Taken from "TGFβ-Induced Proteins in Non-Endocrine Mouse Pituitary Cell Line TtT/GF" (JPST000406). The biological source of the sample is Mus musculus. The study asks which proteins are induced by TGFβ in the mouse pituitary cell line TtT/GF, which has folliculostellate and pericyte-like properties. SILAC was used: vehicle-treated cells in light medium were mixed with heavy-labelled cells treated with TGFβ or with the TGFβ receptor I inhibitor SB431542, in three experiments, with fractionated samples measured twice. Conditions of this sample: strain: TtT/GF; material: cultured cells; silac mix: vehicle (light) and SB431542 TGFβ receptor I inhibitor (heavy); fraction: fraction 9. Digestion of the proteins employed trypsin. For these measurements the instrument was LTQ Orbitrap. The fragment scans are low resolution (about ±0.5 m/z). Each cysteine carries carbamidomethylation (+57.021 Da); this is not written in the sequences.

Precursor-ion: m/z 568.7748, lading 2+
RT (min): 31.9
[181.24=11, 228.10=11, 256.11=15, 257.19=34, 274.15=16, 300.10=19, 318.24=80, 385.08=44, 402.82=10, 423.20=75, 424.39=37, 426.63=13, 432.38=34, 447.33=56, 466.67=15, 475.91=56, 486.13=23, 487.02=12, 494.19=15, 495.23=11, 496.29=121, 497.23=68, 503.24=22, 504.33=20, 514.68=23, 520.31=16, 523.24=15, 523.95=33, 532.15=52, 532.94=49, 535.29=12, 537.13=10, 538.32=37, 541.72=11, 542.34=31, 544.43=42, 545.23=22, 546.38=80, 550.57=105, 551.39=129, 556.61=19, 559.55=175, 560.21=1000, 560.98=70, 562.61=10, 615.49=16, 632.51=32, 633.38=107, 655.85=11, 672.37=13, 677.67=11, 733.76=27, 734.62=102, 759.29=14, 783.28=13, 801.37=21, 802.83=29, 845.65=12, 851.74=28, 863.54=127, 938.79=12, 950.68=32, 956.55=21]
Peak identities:
- 318.24: y2+
- 447.33: y3+
- 546.38: y4+
- 633.38: y5+
- 734.62: y6+
- 863.54: y7+
- 432.38: y7++
- 950.68: y8+
- 475.91: y8++
- 956.55: b8+
- 257.19: b2-NH3+
- 801.37: b7-H2O+
- 560.21: parent-H2O++
Best candidate: WSETSVEHR[Label:13C(6)]
Reliability: secure, 99%
Modified residues: a heavy SILAC label on R9; Elemental formula: C42[13C]6H71N15O17; Share of listed intensity explained: 52%; Cleavages seen: 8 of 8; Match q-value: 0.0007; Protein match: Transmembrane 9 superfamily member 1 (Tm9sf1, Q9DBU0); Residues: 208-216; Species: Mus musculus; Precursor neutral mass: 1135.535 Da